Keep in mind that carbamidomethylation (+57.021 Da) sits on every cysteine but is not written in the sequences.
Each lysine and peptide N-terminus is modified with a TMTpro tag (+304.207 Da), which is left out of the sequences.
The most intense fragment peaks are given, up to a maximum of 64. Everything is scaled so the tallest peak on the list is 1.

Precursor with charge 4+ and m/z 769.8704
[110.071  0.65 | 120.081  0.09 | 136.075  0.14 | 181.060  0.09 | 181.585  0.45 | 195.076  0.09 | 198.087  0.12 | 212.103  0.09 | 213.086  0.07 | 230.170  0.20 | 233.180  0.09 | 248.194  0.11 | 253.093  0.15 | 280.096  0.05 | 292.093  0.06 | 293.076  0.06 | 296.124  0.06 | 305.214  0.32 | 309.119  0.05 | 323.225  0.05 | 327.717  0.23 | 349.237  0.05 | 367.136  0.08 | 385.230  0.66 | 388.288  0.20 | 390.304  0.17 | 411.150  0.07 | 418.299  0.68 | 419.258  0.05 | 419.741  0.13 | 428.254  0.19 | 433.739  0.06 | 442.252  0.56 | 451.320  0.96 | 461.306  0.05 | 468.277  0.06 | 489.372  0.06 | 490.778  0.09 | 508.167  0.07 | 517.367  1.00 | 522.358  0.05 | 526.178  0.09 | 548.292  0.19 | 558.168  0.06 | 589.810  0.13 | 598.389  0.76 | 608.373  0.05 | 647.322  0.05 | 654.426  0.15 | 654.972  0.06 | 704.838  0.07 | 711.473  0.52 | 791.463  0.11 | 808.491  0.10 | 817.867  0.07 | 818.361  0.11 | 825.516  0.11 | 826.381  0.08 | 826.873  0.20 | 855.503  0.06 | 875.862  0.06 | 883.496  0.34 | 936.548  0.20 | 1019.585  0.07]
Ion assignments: 451.32 -> y1 | 598.39 -> y2 | 711.47 -> y3 | 825.52 -> y4 | 418.30 -> b1 | 517.37 -> b2 | 654.43 -> b3 | 327.72 -> b3++ | 385.23 -> b4++ | 883.50 -> b5 | 442.25 -> b5++ | 490.78 -> b6++ | 548.29 -> b7++ | 808.49 -> y4-NH3 | 936.55 -> y5-NH3 | 433.74 -> b5-NH3++ | 589.81 -> b8-H3PO4++ | 826.38 -> b12-H3PO4++ | 390.30 -> a1 | 489.37 -> a2 | 855.50 -> a5 | 212.10 -> int(NP) | 213.09 -> int(PD) | 253.09 -> int(HD) | 367.14 -> int(HDN) | 110.07 -> imm H | 120.08 -> imm F | 305.21 -> intact tag
Peptide: IVHDNPDT[+79.9663]NDEDINM[+15.9949]QNLFK
How sure: near certain, 99%
Other possibilities: none
PTMs: phosphorylation on T8 and oxidation on M15
Theoretical neutral mass: 3075.4506 Da
Mass error: +0.6 ppm
Intensity explained: 71%
Protein match: eIF3h C-terminal domain-containing protein (PF3D7_1419700, Q8ILQ3)
Protein positions: 446-465
Protein's organism: Plasmodium falciparum
Observed mass: 3075.452 Da

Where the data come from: The sample is from Plasmodium falciparum 3D7. Recorded for this sample: strain: 3D7; material: schizonts; treatment: compound 2 for 2 h then washout for 15 min; extract: phosphopeptides (SMOAC TiO2 and Fe-NTA), high pH reversed-phase fraction; tmt mix: PKG-GFP control, pkg T695A and pkg T695E lines (rapamycin treated), 3 biological x 2 technical replicates; fraction: 4. The peptides come from proteins digested with trypsin. Mass spectrometer Orbitrap Eclipse, fragmentation HCD.